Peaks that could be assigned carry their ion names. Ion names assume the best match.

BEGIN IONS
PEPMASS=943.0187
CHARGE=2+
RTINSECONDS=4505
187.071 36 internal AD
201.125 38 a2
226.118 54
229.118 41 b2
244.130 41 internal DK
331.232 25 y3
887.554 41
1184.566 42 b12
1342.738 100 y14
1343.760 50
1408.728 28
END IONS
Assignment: EVADKPASTVGEVASILAK, probability 60%
Neutral mass: 1884.023 Da

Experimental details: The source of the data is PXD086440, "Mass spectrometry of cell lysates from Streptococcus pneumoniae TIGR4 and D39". Organisms in this study: Streptococcus pneumoniae TIGR4 and Streptococcus pneumoniae D39. The sample: strain: TIGR4; genotype: wild type; material: cell lysate; extract: size-exclusion fractions 4-5, >10 kDa, SDS-PAGE band. Digestion protease: trypsin. The instrument in this experiment was Q Exactive HF.